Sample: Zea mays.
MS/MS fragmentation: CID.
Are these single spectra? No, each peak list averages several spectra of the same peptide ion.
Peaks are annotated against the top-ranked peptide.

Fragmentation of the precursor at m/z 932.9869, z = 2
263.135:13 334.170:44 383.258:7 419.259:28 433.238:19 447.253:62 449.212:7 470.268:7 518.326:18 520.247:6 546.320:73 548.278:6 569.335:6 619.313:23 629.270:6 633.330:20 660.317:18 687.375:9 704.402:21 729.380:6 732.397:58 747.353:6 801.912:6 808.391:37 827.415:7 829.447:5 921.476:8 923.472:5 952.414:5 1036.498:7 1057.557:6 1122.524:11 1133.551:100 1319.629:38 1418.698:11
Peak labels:
808.391: y7
921.476: y8
1036.498: y9
1133.551: y10
1319.629: y11
660.317: y11++
1418.698: y12
801.912: y14++
263.135: b2
334.170: b3
447.253: b4
546.320: b5
732.397: b6
829.447: b7
1057.557: b9
419.259: a4
518.326: a5
704.402: a6
383.258: VAIV internal
470.268: AIVW internal
Putative peptide: YVAIVWPDIPSFAVC(cam)K [very strong]
Elemental formula: C90H133N19O22S
Calculated mass: 1863.9593 Da
Matched intensity: 80%
Cleavages seen: 8 of 15
Residues whose order the peaks leave open: Y1-V2, P10-K16